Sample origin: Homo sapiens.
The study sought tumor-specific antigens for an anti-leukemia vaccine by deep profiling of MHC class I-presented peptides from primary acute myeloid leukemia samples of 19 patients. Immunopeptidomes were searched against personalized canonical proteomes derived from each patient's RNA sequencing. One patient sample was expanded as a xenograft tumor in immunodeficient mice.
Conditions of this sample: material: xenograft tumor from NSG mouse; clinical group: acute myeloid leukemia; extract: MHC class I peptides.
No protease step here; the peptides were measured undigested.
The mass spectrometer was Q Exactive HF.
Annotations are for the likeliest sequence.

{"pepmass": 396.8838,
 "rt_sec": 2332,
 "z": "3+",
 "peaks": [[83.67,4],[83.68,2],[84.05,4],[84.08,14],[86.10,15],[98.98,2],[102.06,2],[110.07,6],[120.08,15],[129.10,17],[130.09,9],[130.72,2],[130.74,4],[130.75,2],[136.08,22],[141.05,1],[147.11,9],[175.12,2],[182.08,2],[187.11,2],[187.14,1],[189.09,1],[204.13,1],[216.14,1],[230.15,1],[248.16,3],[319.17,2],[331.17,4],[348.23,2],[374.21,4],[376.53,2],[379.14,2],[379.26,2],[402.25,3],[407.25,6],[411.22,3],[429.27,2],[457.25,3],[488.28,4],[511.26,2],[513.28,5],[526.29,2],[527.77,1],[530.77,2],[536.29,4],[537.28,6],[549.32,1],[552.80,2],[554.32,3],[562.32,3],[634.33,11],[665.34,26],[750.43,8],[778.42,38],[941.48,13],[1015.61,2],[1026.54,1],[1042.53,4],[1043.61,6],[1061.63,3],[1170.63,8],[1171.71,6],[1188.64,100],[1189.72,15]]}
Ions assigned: 147.11 is y(1) +K; 248.16 is y(2) +T; 411.22 is y(3) +Y; 526.29 is y(8) 2+; 407.25 is b(3) +HRL; 204.13 is b(3) 2+; 536.29 is b(4) +E; 665.34 is b(5) +E; 778.42 is b(6) +L; 941.48 is b(7) +Y; 1042.53 is b(8) +T; 129.10 is y(1)-H2O; 130.09 is y(1)-NH3; 230.15 is y(2)-H2O; 379.26 is a(3); 750.43 is a(6); 1188.64 is prec; 84.05 is Imm-E-H2O; 84.08 is Imm-K-NH3; 86.10 is Imm-L/I; 102.06 is Imm-E; 110.07 is Imm-H; 136.08 is Imm-Y
ID: HRLEELYTK
Confidence in the match: near certain
Modifications: none
Formula: C53H85N15O16
Bonds covered: 7 of 8
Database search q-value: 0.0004
Residues the ladder does not order: R2-L3